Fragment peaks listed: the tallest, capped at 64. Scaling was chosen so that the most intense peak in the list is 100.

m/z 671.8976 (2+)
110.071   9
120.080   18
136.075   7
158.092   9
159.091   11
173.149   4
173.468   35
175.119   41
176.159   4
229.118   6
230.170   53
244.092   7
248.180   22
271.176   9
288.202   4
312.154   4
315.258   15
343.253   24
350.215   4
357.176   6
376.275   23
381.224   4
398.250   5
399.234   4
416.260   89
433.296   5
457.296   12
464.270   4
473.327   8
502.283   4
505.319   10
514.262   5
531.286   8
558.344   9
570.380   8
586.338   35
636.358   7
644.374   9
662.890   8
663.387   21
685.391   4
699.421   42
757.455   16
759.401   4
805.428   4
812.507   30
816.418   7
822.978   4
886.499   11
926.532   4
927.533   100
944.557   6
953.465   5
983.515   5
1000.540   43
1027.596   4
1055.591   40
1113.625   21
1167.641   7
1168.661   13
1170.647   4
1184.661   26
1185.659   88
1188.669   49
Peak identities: 158.092 = y1-NH3, 175.119 = y1, 229.118 = internal LD, 230.170 = intact tag, 244.092 = internal NE, 271.176 = y2-NH3, 288.202 = y2, 315.258 = a1, 343.253 = b1, 357.176 = internal NEL, 398.250 = y3-H2O, 399.234 = y3-NH3, 416.260 = y3, 457.296 = b2, 514.262 = y4-NH3, 531.286 = y4, 558.344 = a3, 586.338 = b3, 644.374 = y5, 662.890 = prec-H2O 2+, 663.387 = prec-NH3 2+, 699.421 = b4, 757.455 = y6, 812.507 = b5, 886.499 = y7, 927.533 = b6, 983.515 = y8-NH3, 1000.540 = y8, 1027.596 = a7, 1055.591 = b7
Call: [TMT6plex]-LNELLDQIR (confidence 0.99)
Mass error: -0.9 ppm
Intensity explained: 61%
From protein: Putative transcriptional repressor protein (CTHT_0070220, G0SHJ3)
Neutral mass: 1341.781 Da
Stretches of unproven order: none

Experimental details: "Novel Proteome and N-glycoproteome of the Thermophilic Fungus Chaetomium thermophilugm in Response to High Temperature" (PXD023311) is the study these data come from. Organism(s): Thermochaetoides thermophila. Sample details: strain: CGMCC 3.17990; material: mycelium; medium: CCM medium; time: 3 days growth; temperature: 30, 50 and 55 °C mixed in one TMT set; fraction: 12. The protease here was trypsin. The measurements used Q Exactive Plus as the mass spectrometer and HCD for fragmentation.